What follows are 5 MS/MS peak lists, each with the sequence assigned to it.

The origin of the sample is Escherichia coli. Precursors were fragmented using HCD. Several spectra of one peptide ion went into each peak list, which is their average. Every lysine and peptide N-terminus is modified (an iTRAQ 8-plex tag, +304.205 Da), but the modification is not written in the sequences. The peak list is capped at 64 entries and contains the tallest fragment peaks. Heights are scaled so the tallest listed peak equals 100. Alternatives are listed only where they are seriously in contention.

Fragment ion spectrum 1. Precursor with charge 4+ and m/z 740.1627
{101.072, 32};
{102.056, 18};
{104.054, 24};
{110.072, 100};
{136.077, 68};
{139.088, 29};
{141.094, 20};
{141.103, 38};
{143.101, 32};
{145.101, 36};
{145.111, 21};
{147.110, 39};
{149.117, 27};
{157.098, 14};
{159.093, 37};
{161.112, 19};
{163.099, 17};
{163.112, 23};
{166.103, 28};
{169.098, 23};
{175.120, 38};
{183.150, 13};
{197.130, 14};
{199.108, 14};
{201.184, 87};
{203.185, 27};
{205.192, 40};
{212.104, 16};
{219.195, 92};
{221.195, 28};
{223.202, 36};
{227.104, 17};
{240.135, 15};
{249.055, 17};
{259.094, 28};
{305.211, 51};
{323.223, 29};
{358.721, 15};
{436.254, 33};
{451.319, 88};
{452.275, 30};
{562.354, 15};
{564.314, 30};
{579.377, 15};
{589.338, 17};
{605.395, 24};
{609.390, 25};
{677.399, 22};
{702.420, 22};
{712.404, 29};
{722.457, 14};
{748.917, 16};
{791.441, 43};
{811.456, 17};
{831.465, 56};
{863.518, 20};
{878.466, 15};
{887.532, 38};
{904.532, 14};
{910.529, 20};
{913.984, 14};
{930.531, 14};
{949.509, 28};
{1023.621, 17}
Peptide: FLDFLAKPEN(+0.98)AAEWHQK
How sure: probable
Modified residues: deamidation on N10 | Share of listed intensity explained: 20% | Order not fixed by the main ion series: F1-W14
Peak identities:
{101.072, 32} = immonium Q;
{102.056, 18} = immonium E;
{104.054, 24} = ?;
{110.072, 100} = immonium H;
{136.077, 68} = ?;
{139.088, 29} = ?;
{141.094, 20} = ?;
{141.103, 38} = ?;
{143.101, 32} = ?;
{145.101, 36} = ?;
{145.111, 21} = ?;
{147.110, 39} = ?;
{149.117, 27} = ?;
{157.098, 14} = ?;
{159.093, 37} = immonium W;
{161.112, 19} = ?;
{163.099, 17} = ?;
{163.112, 23} = ?;
{166.103, 28} = ?;
{169.098, 23} = ?;
{175.120, 38} = ?;
{183.150, 13} = ?;
{197.130, 14} = ?;
{199.108, 14} = ?;
{201.184, 87} = ?;
{203.185, 27} = ?;
{205.192, 40} = ?;
{212.104, 16} = ?;
{219.195, 92} = ?;
{221.195, 28} = ?;
{223.202, 36} = ?;
{227.104, 17} = ?;
{240.135, 15} = ?;
{249.055, 17} = ?;
{259.094, 28} = ?;
{305.211, 51} = cleaved tag;
{323.223, 29} = ?;
{358.721, 15} = y3^2;
{436.254, 33} = ?;
{451.319, 88} = y1;
{452.275, 30} = ?;
{562.354, 15} = y2-NH3;
{564.314, 30} = ?;
{579.377, 15} = y2;
{589.338, 17} = ?;
{605.395, 24} = ?;
{609.390, 25} = ?;
{677.399, 22} = ?;
{702.420, 22} = ?;
{712.404, 29} = ?;
{722.457, 14} = ?;
{748.917, 16} = ?;
{791.441, 43} = ?;
{811.456, 17} = ?;
{831.465, 56} = ?;
{863.518, 20} = ?;
{878.466, 15} = ?;
{887.532, 38} = ?;
{904.532, 14} = ?;
{910.529, 20} = ?;
{913.984, 14} = ?;
{930.531, 14} = ?;
{949.509, 28} = ?;
{1023.621, 17} = ?

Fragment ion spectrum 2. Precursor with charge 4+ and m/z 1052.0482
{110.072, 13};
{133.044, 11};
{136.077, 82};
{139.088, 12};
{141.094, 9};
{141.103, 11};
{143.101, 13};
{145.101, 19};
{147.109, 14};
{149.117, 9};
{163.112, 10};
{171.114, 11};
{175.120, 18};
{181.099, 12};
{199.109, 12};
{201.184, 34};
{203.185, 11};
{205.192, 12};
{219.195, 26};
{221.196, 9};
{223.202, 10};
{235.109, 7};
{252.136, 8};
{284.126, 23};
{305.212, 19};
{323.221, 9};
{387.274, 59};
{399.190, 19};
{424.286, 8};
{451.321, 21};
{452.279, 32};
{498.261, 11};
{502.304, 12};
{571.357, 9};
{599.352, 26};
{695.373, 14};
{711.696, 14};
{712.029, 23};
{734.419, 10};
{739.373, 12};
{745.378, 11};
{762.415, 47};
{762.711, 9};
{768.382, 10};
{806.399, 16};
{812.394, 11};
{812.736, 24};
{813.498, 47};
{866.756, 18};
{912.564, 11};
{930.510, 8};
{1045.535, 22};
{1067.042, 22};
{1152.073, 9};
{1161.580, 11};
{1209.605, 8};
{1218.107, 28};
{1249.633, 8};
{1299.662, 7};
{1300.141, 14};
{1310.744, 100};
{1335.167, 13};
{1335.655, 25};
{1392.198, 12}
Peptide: FAGDLFHTRPLEEEADTSNYALIPTAEVPLTN(+0.98)LVR
How sure: probable
Modified residues: deamidation on N32 | Share of listed intensity explained: 58% | Order not fixed by the main ion series: A2-D4, L5-D16, S18-N19, P24-E27, P29-T31, L33-V34
Peak identities:
{110.072, 13} = immonium H;
{133.044, 11} = ?;
{136.077, 82} = immonium Y;
{139.088, 12} = ?;
{141.094, 9} = ?;
{141.103, 11} = ?;
{143.101, 13} = ?;
{145.101, 19} = ?;
{147.109, 14} = ?;
{149.117, 9} = ?;
{163.112, 10} = ?;
{171.114, 11} = internal PT-CO;
{175.120, 18} = y1;
{181.099, 12} = internal PT-H2O;
{199.109, 12} = internal PT;
{201.184, 34} = ?;
{203.185, 11} = ?;
{205.192, 12} = ?;
{219.195, 26} = ?;
{221.196, 9} = ?;
{223.202, 10} = ?;
{235.109, 7} = internal YA;
{252.136, 8} = ?;
{284.126, 23} = ?;
{305.212, 19} = cleaved tag;
{323.221, 9} = ?;
{387.274, 59} = y3;
{399.190, 19} = internal PTAE;
{424.286, 8} = a1;
{451.321, 21} = ?;
{452.279, 32} = b1;
{498.261, 11} = internal PTAEV;
{502.304, 12} = y4;
{571.357, 9} = ?;
{599.352, 26} = ?;
{695.373, 14} = b4;
{711.696, 14} = b16^3;
{712.029, 23} = b16^3+i;
{734.419, 10} = ?;
{739.373, 12} = ?;
{745.378, 11} = b17^3;
{762.415, 47} = ?;
{762.711, 9} = ?;
{768.382, 10} = ?;
{806.399, 16} = ?;
{812.394, 11} = b19^3;
{812.736, 24} = b19^3+i;
{813.498, 47} = y7;
{866.756, 18} = b20^3;
{912.564, 11} = y8;
{930.510, 8} = ?;
{1045.535, 22} = ?;
{1067.042, 22} = b16^2;
{1152.073, 9} = b18-H2O^2;
{1161.580, 11} = ?;
{1209.605, 8} = b19-NH3^2;
{1218.107, 28} = b19^2;
{1249.633, 8} = ?;
{1299.662, 7} = ?;
{1300.141, 14} = ?;
{1310.744, 100} = y12;
{1335.167, 13} = b21^2;
{1335.655, 25} = b21^2+i;
{1392.198, 12} = ?

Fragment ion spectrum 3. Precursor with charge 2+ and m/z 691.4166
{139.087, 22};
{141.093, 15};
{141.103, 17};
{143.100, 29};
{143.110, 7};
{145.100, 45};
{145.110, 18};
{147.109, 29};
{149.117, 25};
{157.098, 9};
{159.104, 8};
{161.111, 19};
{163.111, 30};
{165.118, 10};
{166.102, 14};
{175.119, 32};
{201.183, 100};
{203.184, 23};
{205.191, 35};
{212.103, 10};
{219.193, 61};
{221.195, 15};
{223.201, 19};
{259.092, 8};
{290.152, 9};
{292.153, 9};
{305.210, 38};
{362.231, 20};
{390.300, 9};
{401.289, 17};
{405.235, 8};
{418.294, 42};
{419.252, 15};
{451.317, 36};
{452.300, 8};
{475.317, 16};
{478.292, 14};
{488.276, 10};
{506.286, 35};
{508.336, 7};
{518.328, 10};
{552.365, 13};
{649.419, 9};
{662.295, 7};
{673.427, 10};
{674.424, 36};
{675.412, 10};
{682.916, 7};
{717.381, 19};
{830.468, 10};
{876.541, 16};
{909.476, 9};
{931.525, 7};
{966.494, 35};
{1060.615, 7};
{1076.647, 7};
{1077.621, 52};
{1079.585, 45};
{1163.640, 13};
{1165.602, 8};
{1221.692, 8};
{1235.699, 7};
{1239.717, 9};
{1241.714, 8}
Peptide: GGSPNLTK
How sure: secure
Modified residues: only the fixed ones | Share of listed intensity explained: 18% | Order not fixed by the main ion series: P4-N5
Peak identities:
{139.087, 22} = ?;
{141.093, 15} = ?;
{141.103, 17} = ?;
{143.100, 29} = ?;
{143.110, 7} = ?;
{145.100, 45} = ?;
{145.110, 18} = ?;
{147.109, 29} = ?;
{149.117, 25} = ?;
{157.098, 9} = ?;
{159.104, 8} = ?;
{161.111, 19} = ?;
{163.111, 30} = ?;
{165.118, 10} = ?;
{166.102, 14} = ?;
{175.119, 32} = ?;
{201.183, 100} = ?;
{203.184, 23} = ?;
{205.191, 35} = ?;
{212.103, 10} = ?;
{219.193, 61} = ?;
{221.195, 15} = ?;
{223.201, 19} = ?;
{259.092, 8} = ?;
{290.152, 9} = ?;
{292.153, 9} = ?;
{305.210, 38} = cleaved tag;
{362.231, 20} = b1;
{390.300, 9} = ?;
{401.289, 17} = ?;
{405.235, 8} = ?;
{418.294, 42} = ?;
{419.252, 15} = b2;
{451.317, 36} = y1;
{452.300, 8} = ?;
{475.317, 16} = ?;
{478.292, 14} = a3;
{488.276, 10} = b3-H2O;
{506.286, 35} = b3;
{508.336, 7} = ?;
{518.328, 10} = ?;
{552.365, 13} = y2;
{649.419, 9} = ?;
{662.295, 7} = ?;
{673.427, 10} = ?;
{674.424, 36} = ?;
{675.412, 10} = ?;
{682.916, 7} = ?;
{717.381, 19} = b5;
{830.468, 10} = b6;
{876.541, 16} = y5;
{909.476, 9} = ?;
{931.525, 7} = ?;
{966.494, 35} = ?;
{1060.615, 7} = ?;
{1076.647, 7} = ?;
{1077.621, 52} = ?;
{1079.585, 45} = ?;
{1163.640, 13} = ?;
{1165.602, 8} = ?;
{1221.692, 8} = ?;
{1235.699, 7} = ?;
{1239.717, 9} = ?;
{1241.714, 8} = ?

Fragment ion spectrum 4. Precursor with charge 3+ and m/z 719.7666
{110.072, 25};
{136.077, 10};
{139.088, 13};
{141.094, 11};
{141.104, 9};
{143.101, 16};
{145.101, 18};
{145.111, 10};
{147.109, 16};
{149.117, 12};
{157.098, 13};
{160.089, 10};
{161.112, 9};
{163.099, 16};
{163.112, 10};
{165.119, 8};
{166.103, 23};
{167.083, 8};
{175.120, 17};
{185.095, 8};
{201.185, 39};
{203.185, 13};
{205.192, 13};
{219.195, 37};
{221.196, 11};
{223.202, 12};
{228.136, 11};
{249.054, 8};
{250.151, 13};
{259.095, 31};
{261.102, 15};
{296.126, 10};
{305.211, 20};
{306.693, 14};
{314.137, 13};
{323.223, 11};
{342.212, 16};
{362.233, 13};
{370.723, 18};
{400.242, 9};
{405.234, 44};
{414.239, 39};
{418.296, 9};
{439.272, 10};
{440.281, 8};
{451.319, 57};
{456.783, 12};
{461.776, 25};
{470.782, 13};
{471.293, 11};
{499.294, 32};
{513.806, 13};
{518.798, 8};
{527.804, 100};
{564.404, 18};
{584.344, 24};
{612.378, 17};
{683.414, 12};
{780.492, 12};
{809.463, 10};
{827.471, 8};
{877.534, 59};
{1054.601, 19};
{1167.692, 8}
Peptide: GHIAGSINLLPSEIK
How sure: secure
Modified residues: only the fixed ones | Share of listed intensity explained: 59% | Order not fixed by the main ion series: P11-E13
Peak identities:
{110.072, 25} = immonium H;
{136.077, 10} = ?;
{139.088, 13} = ?;
{141.094, 11} = ?;
{141.104, 9} = ?;
{143.101, 16} = ?;
{145.101, 18} = ?;
{145.111, 10} = ?;
{147.109, 16} = ?;
{149.117, 12} = ?;
{157.098, 13} = internal PS-CO;
{160.089, 10} = ?;
{161.112, 9} = ?;
{163.099, 16} = ?;
{163.112, 10} = ?;
{165.119, 8} = ?;
{166.103, 23} = ?;
{167.083, 8} = internal PS-H2O;
{175.120, 17} = ?;
{185.095, 8} = internal PS;
{201.185, 39} = ?;
{203.185, 13} = ?;
{205.192, 13} = ?;
{219.195, 37} = ?;
{221.196, 11} = ?;
{223.202, 12} = ?;
{228.136, 11} = internal IN;
{249.054, 8} = ?;
{250.151, 13} = b2^2;
{259.095, 31} = ?;
{261.102, 15} = ?;
{296.126, 10} = internal PSE-H2O;
{305.211, 20} = cleaved tag;
{306.693, 14} = b3^2;
{314.137, 13} = internal PSE;
{323.223, 11} = ?;
{342.212, 16} = b4^2;
{362.233, 13} = b1;
{370.723, 18} = b5^2;
{400.242, 9} = ?;
{405.234, 44} = b6-H2O^2;
{414.239, 39} = b6^2;
{418.296, 9} = ?;
{439.272, 10} = y5^2;
{440.281, 8} = ?;
{451.319, 57} = y1;
{456.783, 12} = ?;
{461.776, 25} = b7-H2O^2;
{470.782, 13} = b7^2;
{471.293, 11} = ?;
{499.294, 32} = b2;
{513.806, 13} = ?;
{518.798, 8} = b8-H2O^2;
{527.804, 100} = b8^2;
{564.404, 18} = y2;
{584.344, 24} = b9^2;
{612.378, 17} = b3;
{683.414, 12} = b4;
{780.492, 12} = ?;
{809.463, 10} = b6-H2O;
{827.471, 8} = b6;
{877.534, 59} = y5;
{1054.601, 19} = b8;
{1167.692, 8} = b9

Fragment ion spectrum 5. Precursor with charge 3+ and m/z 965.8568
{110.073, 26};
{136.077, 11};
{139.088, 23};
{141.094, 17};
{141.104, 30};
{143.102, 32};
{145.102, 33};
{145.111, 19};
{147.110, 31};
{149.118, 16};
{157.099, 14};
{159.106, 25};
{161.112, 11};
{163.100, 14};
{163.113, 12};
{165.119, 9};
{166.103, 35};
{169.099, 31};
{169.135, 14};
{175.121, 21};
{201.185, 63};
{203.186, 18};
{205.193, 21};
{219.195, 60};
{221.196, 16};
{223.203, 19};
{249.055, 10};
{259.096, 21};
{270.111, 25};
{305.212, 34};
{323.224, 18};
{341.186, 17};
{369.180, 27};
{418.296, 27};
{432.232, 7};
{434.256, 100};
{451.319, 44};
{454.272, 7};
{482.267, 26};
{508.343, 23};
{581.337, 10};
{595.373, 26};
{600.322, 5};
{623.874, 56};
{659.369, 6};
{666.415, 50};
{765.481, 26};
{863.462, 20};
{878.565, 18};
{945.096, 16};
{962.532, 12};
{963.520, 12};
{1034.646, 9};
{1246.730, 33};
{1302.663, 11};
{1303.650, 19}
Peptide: EPQGFVADATIN(+0.98)TPN(+0.98)GVLVASGK
How sure: secure
Modified residues: deamidation on N12 and deamidation on N15 | Share of listed intensity explained: 45% | Order not fixed by the main ion series: P2-Q3, G4-F5, A7-T13, P14-N15, G16-V17
Peak identities:
{110.073, 26} = ?;
{136.077, 11} = ?;
{139.088, 23} = ?;
{141.094, 17} = ?;
{141.104, 30} = ?;
{143.102, 32} = ?;
{145.102, 33} = ?;
{145.111, 19} = ?;
{147.110, 31} = ?;
{149.118, 16} = ?;
{157.099, 14} = ?;
{159.106, 25} = ?;
{161.112, 11} = ?;
{163.100, 14} = ?;
{163.113, 12} = ?;
{165.119, 9} = ?;
{166.103, 35} = ?;
{169.099, 31} = ?;
{169.135, 14} = ?;
{175.121, 21} = ?;
{201.185, 63} = ?;
{203.186, 18} = ?;
{205.193, 21} = ?;
{219.195, 60} = ?;
{221.196, 16} = ?;
{223.203, 19} = ?;
{249.055, 10} = ?;
{259.096, 21} = ?;
{270.111, 25} = internal PN(+0.98)G;
{305.212, 34} = cleaved tag;
{323.224, 18} = ?;
{341.186, 17} = ?;
{369.180, 27} = internal PN(+0.98)GV;
{418.296, 27} = ?;
{432.232, 7} = internal QGFV;
{434.256, 100} = b1;
{451.319, 44} = y1;
{454.272, 7} = ?;
{482.267, 26} = internal PN(+0.98)GVL;
{508.343, 23} = y2;
{581.337, 10} = internal PN(+0.98)GVLV;
{595.373, 26} = y3;
{600.322, 5} = internal PQGFVA;
{623.874, 56} = y10^2;
{659.369, 6} = b3;
{666.415, 50} = y4;
{765.481, 26} = y5;
{863.462, 20} = b5;
{878.565, 18} = y6;
{945.096, 16} = ?;
{962.532, 12} = b6;
{963.520, 12} = b6+i;
{1034.646, 9} = y8;
{1246.730, 33} = y10;
{1302.663, 11} = b10-H2O;
{1303.650, 19} = b10-NH3